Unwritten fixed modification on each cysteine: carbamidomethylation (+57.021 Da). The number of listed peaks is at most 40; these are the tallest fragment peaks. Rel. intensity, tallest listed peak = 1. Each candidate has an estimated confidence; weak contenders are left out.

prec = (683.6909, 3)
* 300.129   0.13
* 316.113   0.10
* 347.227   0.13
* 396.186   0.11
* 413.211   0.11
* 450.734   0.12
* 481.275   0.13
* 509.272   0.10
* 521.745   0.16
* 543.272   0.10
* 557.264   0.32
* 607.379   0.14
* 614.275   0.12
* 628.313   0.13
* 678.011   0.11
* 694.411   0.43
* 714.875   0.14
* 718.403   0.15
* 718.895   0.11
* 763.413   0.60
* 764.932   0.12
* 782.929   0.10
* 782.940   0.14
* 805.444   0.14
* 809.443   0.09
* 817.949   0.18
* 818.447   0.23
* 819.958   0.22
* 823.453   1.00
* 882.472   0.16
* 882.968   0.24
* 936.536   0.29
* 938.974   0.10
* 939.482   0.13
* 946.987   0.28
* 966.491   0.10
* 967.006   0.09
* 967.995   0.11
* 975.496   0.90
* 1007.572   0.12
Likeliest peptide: VGEEAQKWNAIESFISLK
Confidence in the match: very high
Also possible: n/a
PTMs: none | Chemical formula: C93H145N23O29 | Monoisotopic mass: 2048.0579 Da | Error: -3.4 ppm | Measured neutral mass: 2048.051 Da | Residues whose order the peaks leave open: A5-Q6, K7-N9, F14-I15, S16-K18
Fragment annotation: 347.227 is y3 | 607.379 is y5 | 694.411 is y6 | 823.453 is y7 | 936.536 is y8 | 1007.572 is y9 | 718.403 is y12^2 | 817.949 is y14^2 | 882.472 is y15^2 | 946.987 is y16^2 | 975.496 is y17^2 | 614.275 is b6 | 521.745 is b9^2 | 557.264 is b10^2 | 805.444 is y7-H2O | 966.491 is y17-H2O^2 | 678.011 is precursor-NH3^3 | 316.113 is GEE internal | 818.447 is y14^2 13C | 882.968 is y15^2 13C

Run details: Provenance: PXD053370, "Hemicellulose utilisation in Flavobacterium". Species sampled: Flavobacterium sp. F52. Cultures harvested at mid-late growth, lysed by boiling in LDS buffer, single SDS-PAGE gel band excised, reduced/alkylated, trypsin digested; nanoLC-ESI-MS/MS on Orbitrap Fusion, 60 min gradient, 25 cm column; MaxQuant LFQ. Recorded for this sample: strain: DSM2064 (UW101); material: whole cells; medium: minimal A medium with glucose. Digest: trypsin. The peptides were measured on Orbitrap Fusion.